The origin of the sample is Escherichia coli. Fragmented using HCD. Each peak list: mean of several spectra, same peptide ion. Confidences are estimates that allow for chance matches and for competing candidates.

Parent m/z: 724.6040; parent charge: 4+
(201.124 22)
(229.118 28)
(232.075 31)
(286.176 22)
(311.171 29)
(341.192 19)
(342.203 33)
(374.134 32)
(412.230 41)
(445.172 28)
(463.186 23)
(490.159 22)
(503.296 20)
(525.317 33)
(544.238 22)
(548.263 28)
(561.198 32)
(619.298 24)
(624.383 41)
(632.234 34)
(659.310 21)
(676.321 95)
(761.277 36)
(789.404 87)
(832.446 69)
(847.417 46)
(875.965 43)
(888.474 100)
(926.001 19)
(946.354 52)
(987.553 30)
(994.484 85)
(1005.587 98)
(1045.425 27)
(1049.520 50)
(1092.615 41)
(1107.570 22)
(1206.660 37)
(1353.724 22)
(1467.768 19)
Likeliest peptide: AC(+57.02)EEAAEGQVVSPVN(+0.98)FNSPGQVVIAGHK
Confidence: high
Elemental formula: C124H195N35O43S
Calculated mass: 2894.3869 Da
Share of listed intensity explained: 40%
Protein match: Malonyl CoA-acyl carrier protein transacylase (fabD, P0AAI9)
Protein positions: 146-173
Organism: Escherichia coli
Order not fixed by the main ion series: A1-C2, G8-Q9, V11-N15, P19-V22, G26-K28
Fragment annotation:
m/z 1005.587: y10
m/z 946.354: b9
m/z 1092.615: y11
m/z 412.230: y4
m/z 624.383: y6
m/z 1206.660: y12
m/z 761.277: b7
m/z 632.234: b6
m/z 525.317: y5
m/z 561.198: b5
m/z 232.075: b2
m/z 1045.425: b10
m/z 1353.724: y13
m/z 490.159: b4
m/z 286.176: int(VVS)
m/z 503.296: y10²⁺
m/z 926.001: y18²⁺
m/z 341.192: y3